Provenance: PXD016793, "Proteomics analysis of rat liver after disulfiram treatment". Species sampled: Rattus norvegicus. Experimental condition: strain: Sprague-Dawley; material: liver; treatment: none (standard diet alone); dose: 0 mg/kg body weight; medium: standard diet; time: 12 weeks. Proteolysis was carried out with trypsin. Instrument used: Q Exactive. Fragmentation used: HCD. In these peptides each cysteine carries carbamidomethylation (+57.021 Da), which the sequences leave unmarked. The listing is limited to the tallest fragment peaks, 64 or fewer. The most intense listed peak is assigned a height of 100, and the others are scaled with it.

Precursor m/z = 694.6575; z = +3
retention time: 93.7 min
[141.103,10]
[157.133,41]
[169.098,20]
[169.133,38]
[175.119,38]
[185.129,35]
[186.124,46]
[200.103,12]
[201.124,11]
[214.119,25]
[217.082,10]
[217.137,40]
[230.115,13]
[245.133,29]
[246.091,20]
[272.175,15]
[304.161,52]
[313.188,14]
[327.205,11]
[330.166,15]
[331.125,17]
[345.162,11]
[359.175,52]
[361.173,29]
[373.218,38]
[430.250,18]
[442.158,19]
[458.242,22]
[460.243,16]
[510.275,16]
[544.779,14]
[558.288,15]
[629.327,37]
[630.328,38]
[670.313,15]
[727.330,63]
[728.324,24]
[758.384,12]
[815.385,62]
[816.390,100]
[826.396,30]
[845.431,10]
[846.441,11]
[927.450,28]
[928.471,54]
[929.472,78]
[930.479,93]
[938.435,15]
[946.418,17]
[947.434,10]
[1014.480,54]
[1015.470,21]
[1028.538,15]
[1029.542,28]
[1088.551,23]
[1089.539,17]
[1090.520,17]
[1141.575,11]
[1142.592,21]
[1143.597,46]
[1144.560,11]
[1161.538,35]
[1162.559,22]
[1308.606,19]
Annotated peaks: y1 +R at 175.119, y3 +PT at 373.218, y4 +H at 510.275, y5 +C at 670.313, y6 +G at 727.330, y7 +V at 826.396, y8 +T at 927.450, y9 +S at 1014.480, y10 +F at 1161.538, y11 +F at 1308.606, b2 +LA at 185.129, b3 +Q at 313.188, a2 at 157.133, int TND at 331.125
Best match: LAQTNDMFFSTVGCHPTR (prob. 99%)
Modified residues: only the fixed ones | Molecular formula: C89H136N26O28S2 | Calculated mass: 2080.9459 Da | Bond coverage: 12 of 17 | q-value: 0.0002 | Observed mass: 2080.951 Da
Probably mixed in: IMNVIGEPIDER (2+, m/z 693.36): b2 at 245.133, y2 at 304.161, b3 at 359.175, b4 at 458.242, y5 at 629.327, y7 at 815.385, y8 at 928.471